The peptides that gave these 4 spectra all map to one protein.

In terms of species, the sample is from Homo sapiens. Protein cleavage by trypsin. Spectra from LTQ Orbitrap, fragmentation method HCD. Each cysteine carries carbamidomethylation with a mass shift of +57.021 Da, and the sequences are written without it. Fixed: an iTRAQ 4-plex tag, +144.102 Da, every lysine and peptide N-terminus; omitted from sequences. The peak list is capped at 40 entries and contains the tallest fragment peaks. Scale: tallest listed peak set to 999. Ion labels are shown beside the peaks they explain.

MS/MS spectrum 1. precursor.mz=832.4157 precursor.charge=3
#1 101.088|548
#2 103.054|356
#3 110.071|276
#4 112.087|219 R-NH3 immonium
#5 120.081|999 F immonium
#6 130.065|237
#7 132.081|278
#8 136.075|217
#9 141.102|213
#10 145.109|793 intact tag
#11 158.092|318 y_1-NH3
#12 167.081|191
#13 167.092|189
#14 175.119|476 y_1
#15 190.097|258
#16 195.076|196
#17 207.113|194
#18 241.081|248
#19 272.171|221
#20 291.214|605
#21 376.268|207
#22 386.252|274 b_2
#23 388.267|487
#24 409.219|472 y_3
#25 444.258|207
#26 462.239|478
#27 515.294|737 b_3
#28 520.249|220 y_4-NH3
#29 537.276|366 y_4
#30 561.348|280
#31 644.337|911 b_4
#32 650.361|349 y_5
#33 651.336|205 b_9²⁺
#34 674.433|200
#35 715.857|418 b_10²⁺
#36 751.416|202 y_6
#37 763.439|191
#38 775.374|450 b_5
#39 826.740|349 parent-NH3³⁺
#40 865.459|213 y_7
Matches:
* LQEEMLQREEAENTLQSFR [99%]

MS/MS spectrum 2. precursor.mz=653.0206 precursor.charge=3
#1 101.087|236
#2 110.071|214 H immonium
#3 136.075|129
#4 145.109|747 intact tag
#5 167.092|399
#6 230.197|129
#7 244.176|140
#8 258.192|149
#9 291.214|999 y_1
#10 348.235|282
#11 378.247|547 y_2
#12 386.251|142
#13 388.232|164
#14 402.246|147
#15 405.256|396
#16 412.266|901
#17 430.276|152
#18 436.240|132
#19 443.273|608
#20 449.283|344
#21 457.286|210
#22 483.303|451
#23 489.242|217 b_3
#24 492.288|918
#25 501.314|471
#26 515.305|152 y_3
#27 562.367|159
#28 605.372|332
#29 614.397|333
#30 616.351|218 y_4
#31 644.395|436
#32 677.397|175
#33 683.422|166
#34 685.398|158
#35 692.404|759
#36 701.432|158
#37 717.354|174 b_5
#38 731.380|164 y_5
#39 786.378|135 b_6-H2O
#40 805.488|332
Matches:
* ETNLDSLPLVDTHSK [99%]

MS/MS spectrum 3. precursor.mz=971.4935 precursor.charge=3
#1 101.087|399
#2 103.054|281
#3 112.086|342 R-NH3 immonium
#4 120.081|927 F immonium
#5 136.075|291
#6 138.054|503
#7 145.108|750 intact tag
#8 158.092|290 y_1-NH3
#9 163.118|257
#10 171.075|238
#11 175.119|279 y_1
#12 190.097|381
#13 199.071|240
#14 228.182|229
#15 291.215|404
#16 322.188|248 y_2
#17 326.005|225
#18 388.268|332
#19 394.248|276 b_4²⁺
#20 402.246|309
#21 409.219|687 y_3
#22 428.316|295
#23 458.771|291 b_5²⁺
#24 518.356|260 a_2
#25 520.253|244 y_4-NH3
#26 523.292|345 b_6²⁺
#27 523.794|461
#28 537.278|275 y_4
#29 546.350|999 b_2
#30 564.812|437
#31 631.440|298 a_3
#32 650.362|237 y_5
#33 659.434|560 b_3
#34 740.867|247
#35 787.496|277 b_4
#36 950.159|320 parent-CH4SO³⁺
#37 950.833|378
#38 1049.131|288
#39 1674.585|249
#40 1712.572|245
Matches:
* EKLQEEM(+15.99)LQREEAENTLQSFR [98%]

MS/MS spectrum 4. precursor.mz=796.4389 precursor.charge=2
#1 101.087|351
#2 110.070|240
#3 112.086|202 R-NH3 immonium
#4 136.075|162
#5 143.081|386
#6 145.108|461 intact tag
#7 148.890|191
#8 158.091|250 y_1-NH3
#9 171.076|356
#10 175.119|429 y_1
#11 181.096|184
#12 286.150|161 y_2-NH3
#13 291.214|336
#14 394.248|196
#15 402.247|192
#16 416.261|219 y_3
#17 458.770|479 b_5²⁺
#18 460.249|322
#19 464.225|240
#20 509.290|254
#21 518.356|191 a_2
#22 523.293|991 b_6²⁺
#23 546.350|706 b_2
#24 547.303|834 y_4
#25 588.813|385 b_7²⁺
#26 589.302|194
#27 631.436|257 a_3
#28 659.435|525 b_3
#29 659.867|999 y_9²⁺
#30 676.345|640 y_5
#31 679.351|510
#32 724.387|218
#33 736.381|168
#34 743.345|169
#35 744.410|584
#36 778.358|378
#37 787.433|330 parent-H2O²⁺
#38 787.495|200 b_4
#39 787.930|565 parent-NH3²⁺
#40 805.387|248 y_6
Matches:
* EKLQEEMLQR [99%]

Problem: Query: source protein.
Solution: Vimentin (VIM, P08670).

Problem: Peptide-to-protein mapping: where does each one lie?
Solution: EKLQEEMLQR (187-196), EKLQEEMLQREEAENTLQSFR (187-207), LQEEMLQREEAENTLQSFR (189-207), ETNLDSLPLVDTHSK (425-439).

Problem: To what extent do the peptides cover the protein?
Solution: A total of 36 of 466 residues (8%).